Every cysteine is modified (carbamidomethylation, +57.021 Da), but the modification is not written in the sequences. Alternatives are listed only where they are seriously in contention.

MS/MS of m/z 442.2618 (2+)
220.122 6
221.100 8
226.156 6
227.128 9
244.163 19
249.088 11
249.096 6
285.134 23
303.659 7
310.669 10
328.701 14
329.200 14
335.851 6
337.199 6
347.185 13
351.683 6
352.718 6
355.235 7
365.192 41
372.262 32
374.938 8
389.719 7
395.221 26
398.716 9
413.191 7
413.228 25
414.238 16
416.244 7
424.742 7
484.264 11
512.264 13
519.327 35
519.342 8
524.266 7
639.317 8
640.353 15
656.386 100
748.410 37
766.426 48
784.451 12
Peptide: VQHFKPK
Probability correct: 0.99
Not ruled out: none
Modifications: none; Chemical formula: C42H66N12O9; Monoisotopic mass: 882.5076 Da; Intensity explained: 58%; Backbone bonds with an ion: 5 of 6; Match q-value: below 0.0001; Species: Caulobacter vibrioides; Measured neutral mass: 882.509 Da
Interpreted peaks: 244.163 y2 | 372.262 y3 | 519.327 y4 | 656.386 y5 | 328.701 y5^2 | 784.451 y6 | 365.192 b3 | 512.264 b4 | 640.353 b5 | 226.156 y2-H2O | 355.235 y3-NH3 | 347.185 b3-H2O | 337.199 a3 | 484.264 a4 | 285.134 int HF | 413.191 int QHF | 413.228 int HFK

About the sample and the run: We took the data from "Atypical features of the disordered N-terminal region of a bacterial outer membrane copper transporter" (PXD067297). The biological material was derived from Caulobacter vibrioides NA1000. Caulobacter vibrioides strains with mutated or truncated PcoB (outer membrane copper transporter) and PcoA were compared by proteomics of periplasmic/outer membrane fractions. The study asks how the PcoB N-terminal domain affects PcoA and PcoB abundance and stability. Sample conditions: strain: NA1000; medium: PYE. Proteolysis: trypsin. Tandem mass spectra were obtained on timsTOF Pro.